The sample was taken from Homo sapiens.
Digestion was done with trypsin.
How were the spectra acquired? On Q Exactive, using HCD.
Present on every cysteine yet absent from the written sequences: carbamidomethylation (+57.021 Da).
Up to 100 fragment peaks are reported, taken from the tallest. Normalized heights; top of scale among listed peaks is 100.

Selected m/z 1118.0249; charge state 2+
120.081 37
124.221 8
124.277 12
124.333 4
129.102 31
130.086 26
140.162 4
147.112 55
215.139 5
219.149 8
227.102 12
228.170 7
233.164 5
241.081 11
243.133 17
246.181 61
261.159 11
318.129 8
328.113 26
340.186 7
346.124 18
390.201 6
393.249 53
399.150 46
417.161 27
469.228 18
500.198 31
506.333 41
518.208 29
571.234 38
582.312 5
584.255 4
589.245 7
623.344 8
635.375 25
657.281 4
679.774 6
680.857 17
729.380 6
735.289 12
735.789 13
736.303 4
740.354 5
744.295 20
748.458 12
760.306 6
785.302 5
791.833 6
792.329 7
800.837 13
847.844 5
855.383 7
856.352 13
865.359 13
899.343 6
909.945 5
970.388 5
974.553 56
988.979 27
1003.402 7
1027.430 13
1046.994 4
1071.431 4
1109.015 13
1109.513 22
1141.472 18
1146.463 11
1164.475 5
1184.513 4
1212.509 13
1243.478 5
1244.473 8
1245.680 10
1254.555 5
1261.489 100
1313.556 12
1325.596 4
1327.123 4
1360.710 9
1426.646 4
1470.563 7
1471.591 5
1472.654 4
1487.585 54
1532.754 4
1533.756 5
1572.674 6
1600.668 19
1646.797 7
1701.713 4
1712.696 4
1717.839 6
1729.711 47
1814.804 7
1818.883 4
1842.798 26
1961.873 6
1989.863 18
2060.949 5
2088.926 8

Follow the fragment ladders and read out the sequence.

Neutral precursor mass: 2234.035 Da, from m/z 1118.0249 at charge 2+.

y ladder, starting at 19.018 for water plus a proton, read from the C-terminus:
y1 147.112: +128.094 = K
y2 246.181: +99.069 = V
y3 393.249: +147.068 = F
y4 506.333: +113.084 = L/I
y5 635.375: +129.042 = E
y6 748.458: +113.083 = L/I
y8 974.553: +226.095 = a mass that would fit E + P
y10 1245.680: +271.127 = a mass that would fit D + R
y11 1360.710: +115.030 = D
y13 1532.754: +172.044 = a mass that would fit D + G
y14 1646.797: +114.043 = N
y15 1717.839: +71.042 = A
y16 1818.883: +101.044 = T
Intact peptide (MH+) less the final y ion: 416.16 = an unresolved gap

b series read N-terminus first; origin at a proton (1.007):
b? 346.124: +345.117 = an unresolved gap
b? 417.161: +71.037 = A
b? 518.208: +101.047 = T
b? 589.245: +71.037 = A
b? 760.306: +171.061 = a mass that would fit G + N
b? 1146.463: +386.157 = an unresolved gap
b? 1261.489: +115.026 = D
b? 1487.585: +226.096 = a mass that would fit E + P
b? 1600.668: +113.083 = L/I
b? 1729.711: +129.043 = E
b? 1842.798: +113.087 = L/I
b? 1989.863: +147.065 = F
b? 2088.926: +99.063 = V
Subtract the last b ion from the whole peptide (MH+, less water): 128.11 = K

b 760.306 plus y 1532.754 differs from the neutral mass plus two protons by 57.01 = G
b 760.306 plus y 1360.710 differs from the neutral mass plus two protons by 115.03 = D
b 1146.463 plus y 1245.680 differs from the neutral mass plus two protons by 156.09 = R

Result: [345.117 Da]ATANGDDRD[226.096 Da]LELFVK, incomplete where a mass is shown. Any L could be I.

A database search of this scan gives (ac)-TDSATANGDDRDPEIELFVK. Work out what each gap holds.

345.117 = (ac)-TDS (calculated 345.117)
226.096 = PE (calculated 226.095)
The peptide's calculated mass is 2234.034 Da.

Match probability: 99%
Peak annotations: 120.081 [immonium F], 129.102 [y1-H2O], 130.086 [y1-NH3], 147.112 [y1], 215.139 [int EI-CO], 227.102 [int PE], 228.170 [y2-H2O], 233.164 [int LF-CO], 241.081 [b2-H2O], 243.133 [int EI], 246.181 [y2], 261.159 [int LF], 318.129 [a3], 328.113 [b3-H2O], 340.186 [int PEI], 346.124 [b3], 390.201 [int ELF], 393.249 [y3], 399.150 [b4-H2O], 417.161 [b4], 469.228 [int PEIE], 500.198 [b5-H2O], 506.333 [y4], 518.208 [b5], 571.234 [b6-H2O], 582.312 [int PEIEL], 589.245 [b6], 623.344 [y10 2+], 635.375 [y5], 679.774 [b13 2+], 680.857 [y11 2+], 729.380 [int PEIELF], 735.289 [b14-H2O 2+], 735.789 [b14-NH3 2+], 744.295 [b14 2+], 748.458 [y6], 760.306 [b8], 791.833 [b15-H2O 2+], 792.329 [b15-NH3 2+], 800.837 [b15 2+], 856.352 [b16-H2O 2+], 865.359 [b16 2+], 909.945 [y16 2+], 974.553 [y8], 988.979 [y18 2+], 1109.015 [precursor-H2O 2+], 1109.513 [precursor-NH3 2+], 1146.463 [b11], 1243.478 [b12-H2O], 1244.473 [b12-NH3], 1245.680 [y10], 1261.489 [b12], 1360.710 [y11], 1470.563 [b14-NH3], 1487.585 [b14], 1532.754 [y13], 1533.756 [y13 13C], 1572.674 [a15], 1600.668 [b15], 1646.797 [y14], 1701.713 [a16], 1712.696 [b16-NH3], 1717.839 [y15], 1729.711 [b16], 1814.804 [a17], 1818.883 [y16], 1842.798 [b17], 1961.873 [a18], 1989.863 [b18], 2060.949 [a19], 2088.926 [b19]